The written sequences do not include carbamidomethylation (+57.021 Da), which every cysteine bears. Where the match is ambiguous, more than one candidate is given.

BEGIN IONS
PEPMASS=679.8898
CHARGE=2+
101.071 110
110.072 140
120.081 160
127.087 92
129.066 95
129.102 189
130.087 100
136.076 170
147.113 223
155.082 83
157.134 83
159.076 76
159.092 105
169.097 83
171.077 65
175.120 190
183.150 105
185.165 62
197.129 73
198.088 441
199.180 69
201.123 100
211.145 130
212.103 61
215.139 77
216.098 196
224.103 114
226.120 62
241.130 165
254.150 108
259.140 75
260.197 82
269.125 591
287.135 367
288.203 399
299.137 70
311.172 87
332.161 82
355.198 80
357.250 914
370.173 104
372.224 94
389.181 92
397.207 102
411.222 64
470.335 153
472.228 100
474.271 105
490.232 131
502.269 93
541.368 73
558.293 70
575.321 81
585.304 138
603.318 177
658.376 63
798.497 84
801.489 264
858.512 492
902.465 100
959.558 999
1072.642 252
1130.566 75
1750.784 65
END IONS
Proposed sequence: GASAITGPYALPLK (99%)
Elemental formula: C63H103N15O18; Monoisotopic mass: 1357.7606 Da; Mass error: +3.3 ppm; Matched intensity: 64%; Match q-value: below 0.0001; Source protein: Small ribosomal subunit protein mS41 (BJF96_g1409, A0A2J8DD79); Position in protein: 161-174; Organism: Verticillium dahliae; Order not shown by the fragments: G1-A2, P8-Y9
Annotated peaks: a2 (101.071), int(GP-CO) (127.087), b2 (129.066), y1-H2O (129.102), y1-NH3 (130.087), Y immonium (136.076), y1 (147.113), int(GP) (155.082), int(AS) (159.076), int(LP-CO) (183.150), int(IT-H2O) (197.129), b3-H2O (198.088), int(LP) (211.145), int(IT) (215.139), b3 (216.098), a4 (259.140), y2 (260.197), b4-H2O (269.125), b4 (287.135), int(PYA) (332.161), y3 (357.250), int(GPYA) (389.181), y4 (470.335), y5 (541.368), b7 (558.293), y7 (801.489), y8 (858.512), y9 (959.558), y10 (1072.642)

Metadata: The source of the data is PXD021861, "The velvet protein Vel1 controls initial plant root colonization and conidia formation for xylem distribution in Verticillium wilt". Sample origin: Verticillium dahliae JR2. Recorded for this sample: strain: JR2; material: mycelium; medium: potato dextrose medium; time: 72 h growth; extract: GFP-Trap affinity pull-down. Protease for the digest: trypsin. The experiment used Q Exactive HF as its mass spectrometer. Note that fragments of known charge are reported as if singly charged.